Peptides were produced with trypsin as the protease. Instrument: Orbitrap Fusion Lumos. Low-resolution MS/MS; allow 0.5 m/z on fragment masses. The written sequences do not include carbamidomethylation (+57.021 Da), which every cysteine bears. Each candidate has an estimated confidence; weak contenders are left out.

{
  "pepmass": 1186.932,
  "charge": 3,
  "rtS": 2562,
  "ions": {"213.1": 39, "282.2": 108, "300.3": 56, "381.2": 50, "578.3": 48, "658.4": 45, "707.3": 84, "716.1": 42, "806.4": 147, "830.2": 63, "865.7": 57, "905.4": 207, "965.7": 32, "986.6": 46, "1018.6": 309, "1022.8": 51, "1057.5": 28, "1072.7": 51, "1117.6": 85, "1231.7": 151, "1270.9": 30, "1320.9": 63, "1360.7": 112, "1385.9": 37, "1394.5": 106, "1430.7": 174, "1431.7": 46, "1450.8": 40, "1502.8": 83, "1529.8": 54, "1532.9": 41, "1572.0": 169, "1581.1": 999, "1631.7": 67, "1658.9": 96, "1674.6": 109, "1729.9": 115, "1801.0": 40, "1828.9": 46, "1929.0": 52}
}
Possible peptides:
* VLSVPYIFPRPDLSEDVEAAENVIVVECNER	99%
Modified residues: only the fixed ones; Elemental formula: C157H248N40O52S; Calculated mass: 3557.7712 Da; Matched intensity: 70%; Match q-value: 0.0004; Residues whose order the peaks leave open: P5-Y6, P9-V17, C28-R31
Fragment matches: 1581.1 = y27^2, 1018.6 = y8, 905.4 = y7, 1231.7 = y10, 806.4 = y6, 1729.9 = y30^2, 1360.7 = y11, 282.2 = b3-H2O, 1394.5 = y24^2, 1117.6 = y9, 707.3 = y5, 1502.8 = y13, 1631.7 = y14, 1320.9 = y23^2, 300.3 = b3, 381.2 = b4-H2O, 578.3 = y4, 1801.0 = a16, 1450.8 = y25^2, 213.1 = b2